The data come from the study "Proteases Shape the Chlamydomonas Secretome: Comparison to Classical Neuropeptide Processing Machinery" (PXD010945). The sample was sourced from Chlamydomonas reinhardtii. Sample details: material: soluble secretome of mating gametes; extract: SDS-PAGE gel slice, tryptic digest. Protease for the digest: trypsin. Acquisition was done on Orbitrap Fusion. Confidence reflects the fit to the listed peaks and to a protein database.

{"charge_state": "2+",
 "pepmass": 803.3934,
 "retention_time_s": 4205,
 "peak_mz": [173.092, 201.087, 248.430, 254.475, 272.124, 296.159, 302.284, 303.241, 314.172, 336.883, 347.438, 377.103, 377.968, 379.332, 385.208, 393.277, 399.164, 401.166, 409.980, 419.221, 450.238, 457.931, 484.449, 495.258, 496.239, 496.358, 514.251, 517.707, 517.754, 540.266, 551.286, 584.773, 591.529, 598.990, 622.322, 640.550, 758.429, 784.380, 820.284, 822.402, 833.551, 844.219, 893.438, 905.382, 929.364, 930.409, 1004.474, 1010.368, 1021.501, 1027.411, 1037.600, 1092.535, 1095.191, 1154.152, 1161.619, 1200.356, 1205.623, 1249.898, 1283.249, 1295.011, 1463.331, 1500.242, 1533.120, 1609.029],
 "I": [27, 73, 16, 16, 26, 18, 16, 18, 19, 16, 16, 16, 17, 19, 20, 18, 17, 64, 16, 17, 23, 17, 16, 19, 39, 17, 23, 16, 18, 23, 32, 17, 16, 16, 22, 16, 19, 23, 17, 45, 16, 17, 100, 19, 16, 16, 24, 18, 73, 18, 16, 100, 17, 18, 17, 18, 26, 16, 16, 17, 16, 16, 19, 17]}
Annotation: 1092.535 [y11], 893.438 [y9], 1021.501 [y10], 201.087 [b2], 401.166 [b4], 822.402 [y8], 496.239 [b5-H2O], 551.286 [y5], 173.092 [a2], 1205.623 [y12], 272.124 [b3], 1004.474 [y10-NH3], 450.238 [y4], 784.380 [b8], 514.251 [b5], 622.322 [y6], 385.208 [int(AELA)], 314.172 [int(AEL)], 296.159 [int(AEL-H2O)]
Sequences that fit:
#1 AEAELAQAEAATTAMK	very strong, 99%
Elemental formula: C66H112N18O26S
Theoretical neutral mass: 1604.7716 Da
Mass error: +0.4 ppm
Backbone bonds with an ion: 10 of 15
Organism: Chlamydomonas reinhardtii
Precursor neutral mass: 1604.772 Da
Residues the ladder does not order: A1-E2, E9-A10, T13-K16